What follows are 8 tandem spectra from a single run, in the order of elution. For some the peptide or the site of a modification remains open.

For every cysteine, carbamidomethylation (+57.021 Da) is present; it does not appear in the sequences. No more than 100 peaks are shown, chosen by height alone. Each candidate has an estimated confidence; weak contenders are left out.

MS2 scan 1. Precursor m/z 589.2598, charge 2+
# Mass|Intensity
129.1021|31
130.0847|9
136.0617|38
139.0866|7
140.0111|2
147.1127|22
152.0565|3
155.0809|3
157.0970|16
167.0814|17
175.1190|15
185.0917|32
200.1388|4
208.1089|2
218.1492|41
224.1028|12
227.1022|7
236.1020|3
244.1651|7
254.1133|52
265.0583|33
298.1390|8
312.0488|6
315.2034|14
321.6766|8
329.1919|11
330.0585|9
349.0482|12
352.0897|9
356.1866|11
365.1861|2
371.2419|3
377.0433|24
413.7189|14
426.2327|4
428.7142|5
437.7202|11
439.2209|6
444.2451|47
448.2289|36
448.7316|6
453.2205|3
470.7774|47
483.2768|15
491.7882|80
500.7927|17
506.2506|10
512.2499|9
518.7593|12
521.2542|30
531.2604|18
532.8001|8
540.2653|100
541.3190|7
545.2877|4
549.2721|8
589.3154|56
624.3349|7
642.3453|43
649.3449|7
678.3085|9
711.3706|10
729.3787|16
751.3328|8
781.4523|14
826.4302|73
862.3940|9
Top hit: SPS[+79.9663]PSPTPEAK, 90%; S[+79.9663]PSPSPTPEAK, 5%
The site of the modification is ambiguous.
Bonds covered: 8 of 10; Protein: SWI/SNF complex subunit SMARCC2 (SMARCC2, Q8TAQ2)
Assigned peaks (top candidate):
m/z 147.1127: y1
m/z 218.1492: y2
m/z 444.2451: y4
m/z 545.2877: y5
m/z 642.3453: y6
m/z 321.6766: y6^2
m/z 729.3787: y7
m/z 826.4302: y8
m/z 413.7189: y8^2
m/z 185.0917: b2
m/z 352.0897: b3
m/z 129.1021: y1-18
m/z 130.0847: y1-17
m/z 200.1388: y2-18
m/z 426.2327: y4-18
m/z 624.3349: y6-18
m/z 711.3706: y7-18
m/z 356.1866: y7-18^2
m/z 448.2289: y9-98^2
m/z 167.0814: b2-18
m/z 254.1133: b3-98
m/z 862.3940: b9-98
m/z 157.0970: a2
m/z 227.1022: int. PE
m/z 265.0583: int. PS[+79.9663]
m/z 298.1390: int. PEA
m/z 448.7316: y9-98^2 M+1

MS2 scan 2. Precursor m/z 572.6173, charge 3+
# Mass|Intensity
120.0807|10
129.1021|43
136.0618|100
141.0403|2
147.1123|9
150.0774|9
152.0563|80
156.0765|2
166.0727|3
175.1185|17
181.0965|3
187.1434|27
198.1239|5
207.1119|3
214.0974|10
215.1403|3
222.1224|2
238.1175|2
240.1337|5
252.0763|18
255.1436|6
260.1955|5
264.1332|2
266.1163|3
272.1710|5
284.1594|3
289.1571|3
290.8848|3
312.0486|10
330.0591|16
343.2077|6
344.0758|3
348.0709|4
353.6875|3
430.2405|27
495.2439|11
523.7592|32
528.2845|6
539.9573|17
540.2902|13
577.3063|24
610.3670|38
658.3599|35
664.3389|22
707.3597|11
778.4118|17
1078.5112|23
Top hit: TIS[+79.9663]KKPESTSFSAPR, 85%; T[+79.9663]ISKKPESTSFSAPR, 10%
The site of the modification is ambiguous.
Bonds covered: 8 of 14; Protein: HAUS augmin-like complex subunit 8 (HAUS8, Q9BT25)
Assigned peaks (top candidate):
m/z 175.1185: y1
m/z 272.1710: y2
m/z 343.2077: y3
m/z 430.2405: y4
m/z 577.3063: y5
m/z 289.1571: y5^2
m/z 664.3389: y6
m/z 1078.5112: y10
m/z 215.1403: b2
m/z 255.1436: y2-17
m/z 207.1119: y4-17^2
m/z 284.1594: b3-98
m/z 187.1434: a2
m/z 539.9573: parent-98^3
m/z 120.0807: imm F
m/z 540.2902: parent-98^3 M+1

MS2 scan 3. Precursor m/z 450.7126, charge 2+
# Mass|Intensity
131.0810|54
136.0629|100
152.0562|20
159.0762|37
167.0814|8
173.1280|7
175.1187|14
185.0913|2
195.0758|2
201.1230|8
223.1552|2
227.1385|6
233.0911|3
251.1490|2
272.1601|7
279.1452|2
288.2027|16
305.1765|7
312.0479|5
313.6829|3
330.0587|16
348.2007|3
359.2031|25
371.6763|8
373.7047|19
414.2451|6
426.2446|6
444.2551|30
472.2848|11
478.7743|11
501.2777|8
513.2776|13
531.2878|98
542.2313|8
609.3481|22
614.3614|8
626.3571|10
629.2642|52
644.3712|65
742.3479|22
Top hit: SALSSS[+79.9663]LR, 55%; SALSS[+79.9663]SLR, 45%
The site of the modification is ambiguous.
Protein: IQ motif and SEC7 domain-containing protein 1 (IQSEC1, Q6DN90)
Assigned peaks (top candidate):
m/z 175.1187: y1
m/z 288.2027: y2
m/z 542.2313: y4
m/z 629.2642: y5
m/z 742.3479: y6
m/z 371.6763: y6^2
m/z 159.0762: b2
m/z 272.1601: b3
m/z 444.2551: y4-98
m/z 531.2878: y5-98
m/z 644.3712: y6-98
m/z 131.0810: a2
m/z 173.1280: int. LS-28
m/z 201.1230: int. LS

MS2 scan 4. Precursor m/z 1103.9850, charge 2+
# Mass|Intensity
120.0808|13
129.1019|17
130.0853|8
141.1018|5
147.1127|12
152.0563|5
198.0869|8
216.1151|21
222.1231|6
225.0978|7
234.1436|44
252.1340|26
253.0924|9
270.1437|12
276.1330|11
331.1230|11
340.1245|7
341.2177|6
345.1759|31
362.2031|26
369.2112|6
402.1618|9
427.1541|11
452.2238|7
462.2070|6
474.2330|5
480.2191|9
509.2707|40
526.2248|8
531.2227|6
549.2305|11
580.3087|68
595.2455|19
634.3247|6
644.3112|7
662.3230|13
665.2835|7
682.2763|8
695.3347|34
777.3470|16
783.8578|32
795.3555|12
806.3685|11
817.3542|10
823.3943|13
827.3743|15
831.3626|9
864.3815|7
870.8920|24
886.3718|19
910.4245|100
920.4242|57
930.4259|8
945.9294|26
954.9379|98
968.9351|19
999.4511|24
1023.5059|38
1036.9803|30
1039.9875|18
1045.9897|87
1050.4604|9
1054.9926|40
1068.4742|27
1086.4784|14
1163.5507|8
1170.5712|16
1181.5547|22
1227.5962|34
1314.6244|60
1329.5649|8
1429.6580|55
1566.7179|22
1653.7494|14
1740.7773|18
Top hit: LSS[+79.9663]VSSHDSGFISQDAFQSK, 95%
Bonds covered: 17 of 19; Protein: Protein MTSS 1 (MTSS1, O43312)
Assigned peaks:
m/z 147.1127: y1
m/z 234.1436: y2
m/z 362.2031: y3
m/z 509.2707: y4
m/z 580.3087: y5
m/z 695.3347: y6
m/z 823.3943: y7
m/z 910.4245: y8
m/z 1023.5059: y9
m/z 1170.5712: y10
m/z 1227.5962: y11
m/z 1314.6244: y12
m/z 1429.6580: y13
m/z 1566.7179: y14
m/z 783.8578: y14^2
m/z 1653.7494: y15
m/z 827.3743: y15^2
m/z 1740.7773: y16
m/z 870.8920: y16^2
m/z 920.4242: y17^2
m/z 129.1019: y1-18
m/z 130.0853: y1-17
m/z 345.1759: y3-17
m/z 806.3685: y7-17
m/z 954.9379: y18-98^2
m/z 270.1437: b3-98
m/z 369.2112: b4-98
m/z 795.3555: b8-98
m/z 1086.4784: b11-98
m/z 340.1245: a3
m/z 1054.9926: parent-98^2
m/z 225.0978: int. SH
m/z 253.0924: int. HD
m/z 276.1330: int. FQ
m/z 331.1230: int. SQD
m/z 402.1618: int. SQDA
m/z 427.1541: int. SSHD
m/z 120.0808: imm F

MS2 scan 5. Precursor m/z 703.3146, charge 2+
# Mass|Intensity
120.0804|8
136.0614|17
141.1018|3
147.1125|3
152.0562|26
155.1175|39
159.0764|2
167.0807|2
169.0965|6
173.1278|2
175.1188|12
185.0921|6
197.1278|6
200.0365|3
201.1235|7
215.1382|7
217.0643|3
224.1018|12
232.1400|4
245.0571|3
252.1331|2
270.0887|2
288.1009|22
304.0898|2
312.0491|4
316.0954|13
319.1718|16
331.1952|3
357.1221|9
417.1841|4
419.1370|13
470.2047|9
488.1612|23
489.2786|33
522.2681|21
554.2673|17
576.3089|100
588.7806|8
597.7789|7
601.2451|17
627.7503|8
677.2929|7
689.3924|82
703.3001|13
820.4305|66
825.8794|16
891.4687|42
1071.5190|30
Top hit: LSS[+79.9663]M[+15.9949]AMISGLSGR, 98%
Bonds covered: 9 of 12; Protein: Myosin light chain kinase, smooth muscle (MYLK, Q15746)
Assigned peaks:
m/z 175.1188: y1
m/z 232.1400: y2
m/z 319.1718: y3
m/z 489.2786: y5
m/z 576.3089: y6
m/z 689.3924: y7
m/z 820.4305: y8
m/z 891.4687: y9
m/z 201.1235: b2
m/z 554.2673: y11-98^2
m/z 597.7789: y12-98^2
m/z 417.1841: b4-98
m/z 173.1278: a2

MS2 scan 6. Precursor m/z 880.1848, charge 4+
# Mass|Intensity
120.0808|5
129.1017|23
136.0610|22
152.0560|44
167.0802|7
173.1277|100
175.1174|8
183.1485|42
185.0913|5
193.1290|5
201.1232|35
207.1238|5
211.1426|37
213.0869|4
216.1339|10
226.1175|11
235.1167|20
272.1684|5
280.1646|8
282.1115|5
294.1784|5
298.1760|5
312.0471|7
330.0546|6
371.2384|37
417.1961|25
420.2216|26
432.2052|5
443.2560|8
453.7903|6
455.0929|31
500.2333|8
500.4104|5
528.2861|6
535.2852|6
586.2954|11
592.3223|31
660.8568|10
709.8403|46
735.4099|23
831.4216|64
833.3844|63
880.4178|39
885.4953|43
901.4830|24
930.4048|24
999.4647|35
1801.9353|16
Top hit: TVPLFPHPPVPSLSTSESKPPPQPS[+79.9663]PPTS[+79.9663]PVR, 80%; TVPLFPHPPVPSLSTSESKPPPQPS[+79.9663]PPT[+79.9663]SPVR, 10%
The site of the modification is ambiguous.
Protein: Pleckstrin homology domain-containing family A member 7 (PLEKHA7, Q6IQ23)
Assigned peaks (top candidate):
m/z 175.1174: y1
m/z 371.2384: y3
m/z 833.3844: y7
m/z 417.1961: y7^2
m/z 201.1232: b2
m/z 298.1760: b3
m/z 735.4099: b14^2
m/z 999.4647: y9-98
m/z 500.2333: y9-98^2
m/z 709.8403: y13-98^2
m/z 280.1646: b3-18
m/z 173.1277: a2
m/z 167.0802: int. PS-18
m/z 183.1485: int. PL-28
m/z 185.0913: int. PS
m/z 207.1238: int. PH-28
m/z 211.1426: int. PL
m/z 216.1339: int. SK
m/z 226.1175: int. PQ
m/z 235.1167: int. PH
m/z 294.1784: int. PPV
m/z 420.2216: int. PPPQ
m/z 432.2052: int. SESK
m/z 592.3223: int. PLFPH
m/z 120.0808: imm F

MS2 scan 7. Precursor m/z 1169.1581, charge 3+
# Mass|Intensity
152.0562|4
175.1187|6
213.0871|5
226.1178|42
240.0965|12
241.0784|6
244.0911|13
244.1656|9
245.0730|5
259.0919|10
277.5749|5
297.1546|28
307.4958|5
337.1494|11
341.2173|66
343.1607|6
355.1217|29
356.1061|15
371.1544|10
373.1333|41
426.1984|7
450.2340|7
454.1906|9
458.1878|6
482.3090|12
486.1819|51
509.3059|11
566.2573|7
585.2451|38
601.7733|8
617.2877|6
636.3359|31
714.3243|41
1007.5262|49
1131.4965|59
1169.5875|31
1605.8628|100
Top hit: [+42.0106]-AEQDVENDLLDYDEEEEPQAPQEST[+79.9663]PAPPK, 55%; [+42.0106]-AEQDVENDLLDYDEEEEPQAPQES[+79.9663]TPAPPK, 35%
The site of the modification is ambiguous.
Protein: ATP-dependent RNA helicase DDX39A (DDX39A, O00148)
Assigned peaks (top candidate):
m/z 244.1656: y2
m/z 341.2173: y3
m/z 509.3059: y5
m/z 1131.4965: y10
m/z 566.2573: y10^2
m/z 601.7733: y11^2
m/z 714.3243: y13^2
m/z 371.1544: b3
m/z 486.1819: b4
m/z 585.2451: b5
m/z 337.1494: y6-17^2
m/z 343.1607: a3
m/z 458.1878: a4
m/z 226.1178: int. PQ
m/z 241.0784: int. EE-18
m/z 244.0911: int. QD
m/z 259.0919: int. EE
m/z 297.1546: int. PQA
m/z 355.1217: int. EQD-18
m/z 373.1333: int. EQD
m/z 426.1984: int. EPQA

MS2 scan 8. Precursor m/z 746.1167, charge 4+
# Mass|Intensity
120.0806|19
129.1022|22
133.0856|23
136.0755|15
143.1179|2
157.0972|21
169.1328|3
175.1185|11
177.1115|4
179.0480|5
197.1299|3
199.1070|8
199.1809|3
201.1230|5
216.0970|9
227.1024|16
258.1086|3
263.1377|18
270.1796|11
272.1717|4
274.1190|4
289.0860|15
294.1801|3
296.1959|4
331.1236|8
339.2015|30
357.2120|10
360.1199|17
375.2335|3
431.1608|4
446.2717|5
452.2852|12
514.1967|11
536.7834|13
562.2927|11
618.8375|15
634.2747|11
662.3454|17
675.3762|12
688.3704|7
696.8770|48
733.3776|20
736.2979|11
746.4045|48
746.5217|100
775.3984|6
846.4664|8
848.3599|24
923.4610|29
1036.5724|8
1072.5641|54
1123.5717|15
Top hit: TRS[+79.9663]PDVISSASTALSQDIPEIASEALSR, 80%; T[+79.9663]RSPDVISSASTALSQDIPEIASEALSR, 10%; other, 10%
The site of the modification is ambiguous.
Protein: Enhancer of mRNA-decapping protein 4 (EDC4, Q6P2E9)
Assigned peaks (top candidate):
m/z 175.1185: y1
m/z 375.2335: y3
m/z 446.2717: y4
m/z 662.3454: y6
m/z 733.3776: y7
m/z 846.4664: y8
m/z 1072.5641: y10
m/z 536.7834: y10^2
m/z 1123.5717: y22^2
m/z 736.2979: b6
m/z 331.1236: int. SQD

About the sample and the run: The sample is from Homo sapiens. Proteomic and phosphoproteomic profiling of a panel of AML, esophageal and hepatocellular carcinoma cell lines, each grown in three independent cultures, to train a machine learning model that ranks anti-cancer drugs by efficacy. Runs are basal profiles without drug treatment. Enzyme used for proteolysis: trypsin. Source instrument: Q Exactive Plus.